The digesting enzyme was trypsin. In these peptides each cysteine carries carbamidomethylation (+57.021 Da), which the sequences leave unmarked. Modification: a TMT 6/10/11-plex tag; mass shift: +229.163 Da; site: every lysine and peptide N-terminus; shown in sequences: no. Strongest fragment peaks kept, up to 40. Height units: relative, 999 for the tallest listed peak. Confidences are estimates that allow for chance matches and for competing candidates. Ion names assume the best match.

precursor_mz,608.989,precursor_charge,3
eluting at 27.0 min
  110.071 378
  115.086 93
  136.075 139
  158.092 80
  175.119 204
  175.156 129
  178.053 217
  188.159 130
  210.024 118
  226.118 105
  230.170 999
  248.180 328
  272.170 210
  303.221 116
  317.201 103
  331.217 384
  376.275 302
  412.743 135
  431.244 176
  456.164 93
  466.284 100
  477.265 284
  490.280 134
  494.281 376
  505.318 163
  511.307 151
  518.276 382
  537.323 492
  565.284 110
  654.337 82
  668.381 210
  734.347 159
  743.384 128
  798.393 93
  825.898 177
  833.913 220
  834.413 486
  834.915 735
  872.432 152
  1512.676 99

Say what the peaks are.
  376.275 y1 +K
  505.318 y2 +E
  668.381 y3 +Y
  412.743 y4²⁺ +R
  477.265 y5²⁺ +E
  654.337 y8²⁺ +PQE
  317.201 b1 +S
  431.244 b2 +N
  518.276 b3 +S
  743.384 b5 +PQ
  872.432 b6 +E
  490.280 a3
  136.075 immonium Y
  230.170 tag ion

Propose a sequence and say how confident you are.
  SNSPQEERYEK [0.99]

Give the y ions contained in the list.
y1, y2, y3, y4, y5 and y8.

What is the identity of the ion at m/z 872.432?
m/z 872.432, ion b6, the first 6 residues (SNSPQE), charge 1+.